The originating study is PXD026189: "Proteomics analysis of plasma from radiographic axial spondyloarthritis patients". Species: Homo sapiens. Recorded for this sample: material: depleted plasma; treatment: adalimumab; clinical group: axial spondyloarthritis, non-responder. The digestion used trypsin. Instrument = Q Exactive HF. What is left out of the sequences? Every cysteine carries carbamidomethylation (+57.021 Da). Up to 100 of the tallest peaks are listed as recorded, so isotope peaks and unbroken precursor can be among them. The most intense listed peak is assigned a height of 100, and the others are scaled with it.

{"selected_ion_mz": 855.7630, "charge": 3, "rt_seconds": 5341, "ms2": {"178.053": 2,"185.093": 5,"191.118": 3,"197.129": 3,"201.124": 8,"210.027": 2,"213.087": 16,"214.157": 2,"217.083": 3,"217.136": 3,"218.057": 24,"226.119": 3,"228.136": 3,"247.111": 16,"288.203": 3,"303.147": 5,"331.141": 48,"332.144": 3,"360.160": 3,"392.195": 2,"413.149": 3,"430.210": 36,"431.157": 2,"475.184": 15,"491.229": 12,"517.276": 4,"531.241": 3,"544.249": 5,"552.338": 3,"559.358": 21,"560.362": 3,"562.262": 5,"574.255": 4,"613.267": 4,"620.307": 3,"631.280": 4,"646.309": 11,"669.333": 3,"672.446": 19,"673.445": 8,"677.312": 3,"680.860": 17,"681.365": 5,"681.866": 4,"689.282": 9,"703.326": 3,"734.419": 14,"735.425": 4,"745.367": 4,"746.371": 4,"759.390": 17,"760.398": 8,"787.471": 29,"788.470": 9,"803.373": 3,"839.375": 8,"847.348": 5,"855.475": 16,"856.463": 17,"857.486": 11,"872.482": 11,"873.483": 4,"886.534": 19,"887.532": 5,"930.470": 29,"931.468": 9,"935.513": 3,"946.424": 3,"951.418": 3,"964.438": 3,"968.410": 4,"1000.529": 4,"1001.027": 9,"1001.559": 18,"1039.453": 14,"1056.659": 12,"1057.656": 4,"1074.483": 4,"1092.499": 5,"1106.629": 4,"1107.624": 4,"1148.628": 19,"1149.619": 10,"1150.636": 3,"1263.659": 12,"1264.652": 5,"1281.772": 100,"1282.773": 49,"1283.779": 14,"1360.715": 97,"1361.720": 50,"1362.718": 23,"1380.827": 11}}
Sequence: Q[Deamidated]SMTLSSEVQIPDFDVDLGTILR
Reliability: 0.98
Could also be: nothing close
Mods: deamidation on Q1; Calculated monoisotopic mass: 2564.2680 Da; Error: -0.3 ppm; Source protein: Apolipoprotein B-100 (APOB, P04114); Precursor neutral mass: 2564.267 Da; Order not shown by the fragments: Q1-S2, M3-L5, S6-V9, G19-I21, L22-R23
Fragment assignments: 288.203: y2 +LR; 559.358: y5 +GTI; 672.446: y6 +L; 787.471: y7 +D; 886.534: y8 +V; 1001.559: y9 +D; 1148.628: y10 +F; 1263.659: y11 +D; 1360.715: y12 +P; 680.860: y12 2+; 217.083: b2 +Q[Deamidated]S; 562.262: b5 +MTL; 964.438: b9; 1092.499: b10 +Q; 431.157: b4-H2O; 544.249: b5-H2O; 631.280: b6-H2O; 847.348: b8-H2O; 946.424: b9-H2O; 1074.483: b10-H2O; 360.160: internal PDF; 475.184: internal PDFD; 574.255: internal PDFDV; 689.282: internal PDFDVD; 560.362: y5 13C; 673.445: y6 13C; 681.365: y12 2+ 13C; 681.866: y12 2+ 13C2; 788.470: y7 13C; 887.532: y8 13C; 1264.652: y11 13C; 1361.720: y12 13C; 1362.718: y12 13C2